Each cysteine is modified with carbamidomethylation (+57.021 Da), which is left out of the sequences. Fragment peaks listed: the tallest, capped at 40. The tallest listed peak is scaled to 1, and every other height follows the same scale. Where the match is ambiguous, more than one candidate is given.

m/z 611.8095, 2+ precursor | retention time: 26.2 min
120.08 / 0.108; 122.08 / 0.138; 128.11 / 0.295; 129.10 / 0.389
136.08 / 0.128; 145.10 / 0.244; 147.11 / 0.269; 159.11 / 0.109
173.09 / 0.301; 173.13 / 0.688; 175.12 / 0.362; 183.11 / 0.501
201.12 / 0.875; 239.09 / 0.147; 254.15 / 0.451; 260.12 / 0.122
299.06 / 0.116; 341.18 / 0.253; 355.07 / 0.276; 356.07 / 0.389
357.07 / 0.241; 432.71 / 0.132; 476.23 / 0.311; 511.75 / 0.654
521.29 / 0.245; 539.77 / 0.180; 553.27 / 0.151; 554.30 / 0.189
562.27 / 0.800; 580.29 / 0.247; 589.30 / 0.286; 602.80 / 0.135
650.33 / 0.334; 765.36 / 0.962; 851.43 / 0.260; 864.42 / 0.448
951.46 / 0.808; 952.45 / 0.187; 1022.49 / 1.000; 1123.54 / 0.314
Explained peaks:
175.12 y1
521.29 y4
650.33 y5
765.36 y6
864.42 y7
432.71 y7 2+
951.46 y8
476.23 y8 2+
1022.49 y9
511.75 y9 2+
1123.54 y10
562.27 y10 2+
201.12 b2
553.27 y10-H2O 2+
183.11 b2-H2O
254.15 b3-H2O
341.18 b4-H2O
173.13 a2
602.80 precursor-H2O 2+
145.10 internal TA-CO
173.09 internal TA
260.12 internal TAS
Peptide: VTASVDESMKR, almost certain, 99%
Molecular formula: C49H87N15O19S | Calculated mass: 1221.6023 Da | Precursor error: +1.7 ppm | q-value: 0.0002 | Residues whose order the peaks leave open: S8-K10

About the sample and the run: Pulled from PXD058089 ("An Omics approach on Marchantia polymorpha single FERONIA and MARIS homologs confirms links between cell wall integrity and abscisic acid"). The origin of the sample is Marchantia polymorpha. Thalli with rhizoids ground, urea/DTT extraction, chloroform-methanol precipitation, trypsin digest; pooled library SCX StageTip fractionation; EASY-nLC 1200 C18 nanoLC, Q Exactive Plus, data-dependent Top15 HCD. Conditions of this sample: run type: fraction series; material: thallus with rhizoids; pooled conditions: Tak-1, Tak-2, Mpfer-1, Mpmri-1; extract: strong cation exchange fractionation; fraction: SCX fraction 6. Proteins were cut into peptides with trypsin. The mass spectrometer used was Q Exactive Plus, with HCD as the fragmentation method.